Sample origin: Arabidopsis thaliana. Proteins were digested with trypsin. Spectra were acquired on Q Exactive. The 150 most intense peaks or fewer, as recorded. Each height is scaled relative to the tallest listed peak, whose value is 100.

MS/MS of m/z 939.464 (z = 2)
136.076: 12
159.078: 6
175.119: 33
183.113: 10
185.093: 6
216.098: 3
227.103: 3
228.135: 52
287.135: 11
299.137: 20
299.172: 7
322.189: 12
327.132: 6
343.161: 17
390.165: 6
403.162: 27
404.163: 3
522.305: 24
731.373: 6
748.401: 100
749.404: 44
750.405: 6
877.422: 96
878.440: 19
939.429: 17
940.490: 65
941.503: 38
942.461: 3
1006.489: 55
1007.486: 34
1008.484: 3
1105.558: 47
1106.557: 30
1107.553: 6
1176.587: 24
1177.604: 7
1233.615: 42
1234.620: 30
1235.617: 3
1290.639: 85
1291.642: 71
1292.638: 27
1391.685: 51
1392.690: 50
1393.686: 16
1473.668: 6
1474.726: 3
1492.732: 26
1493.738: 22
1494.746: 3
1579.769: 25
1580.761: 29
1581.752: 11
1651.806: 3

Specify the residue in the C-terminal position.
Arginine [R].

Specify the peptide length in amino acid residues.
Number of residues: 19.

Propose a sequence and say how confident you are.
GAVASTTGGAVEEPEYLAR (confident)

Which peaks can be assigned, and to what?
748.401 → y6
1290.639 → y12
1291.642 → y12 iso1
1006.489 → y8
228.135 → b3
1391.685 → y13
1392.690 → y13 iso1
1105.558 → y9
749.404 → y6 iso1
1233.615 → y11
1007.486 → y8 iso1
175.119 → y1
1106.557 → y9 iso1
1234.620 → y11 iso1
1580.761 → y15 iso1
1292.638 → y12 iso2
1492.732 → y14
1579.769 → y15
1176.587 → y10
522.305 → y4
1493.738 → y14 iso1
1393.686 → y13 iso2
136.076 → immonium Y
1581.752 → y15 iso2
287.135 → internal-TGGA
299.172 → b4
1107.553 → y9 iso2
731.373 → y6-NH3
159.078 → internal-AS
390.165 → internal-PEY
750.405 → y6 iso2
1494.746 → y14 iso2
1235.617 → y11 iso2
216.098 → internal-TGG
227.103 → internal-EP
1008.484 → y8 iso2
1474.726 → y14-H2O

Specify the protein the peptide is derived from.
DnaJ homolog subfamily C GRV2 (GRV2, F4IVL6), residues 7 to 25.

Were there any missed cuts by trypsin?
Zero missed sites.

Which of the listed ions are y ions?
y1, y4, y6, y8, y9, y10, y11, y12, y13, y14 and y15.

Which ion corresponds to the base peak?
m/z: 748.401 | Ion: y6 | Description: the last 6 residues (PEYLAR), charge 1+